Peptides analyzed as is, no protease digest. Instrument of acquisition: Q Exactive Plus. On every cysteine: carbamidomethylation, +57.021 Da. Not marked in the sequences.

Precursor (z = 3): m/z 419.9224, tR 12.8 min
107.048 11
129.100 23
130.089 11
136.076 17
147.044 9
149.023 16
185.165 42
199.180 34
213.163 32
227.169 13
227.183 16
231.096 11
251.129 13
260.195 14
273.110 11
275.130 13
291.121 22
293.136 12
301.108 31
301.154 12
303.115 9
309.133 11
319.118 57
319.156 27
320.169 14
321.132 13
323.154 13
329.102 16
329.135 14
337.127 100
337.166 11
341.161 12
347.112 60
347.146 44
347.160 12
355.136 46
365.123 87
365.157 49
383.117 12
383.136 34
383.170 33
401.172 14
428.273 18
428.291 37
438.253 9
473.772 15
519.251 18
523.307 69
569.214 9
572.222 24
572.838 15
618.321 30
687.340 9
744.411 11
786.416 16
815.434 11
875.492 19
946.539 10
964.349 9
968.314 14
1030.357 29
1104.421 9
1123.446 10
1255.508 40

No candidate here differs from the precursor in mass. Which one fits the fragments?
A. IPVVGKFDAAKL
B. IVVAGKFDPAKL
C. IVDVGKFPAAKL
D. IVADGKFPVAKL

Answer: B
b and y ions matched: 2 for A, 9 for B, 4 for C and 4 for D.

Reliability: very high, 99%
Assignments:
260.195	y2
428.291	y4
875.492	y8
438.253	y8++
946.539	y9
473.772	y9++
523.307	y10++
572.838	y11++
213.163	b2
185.165	a2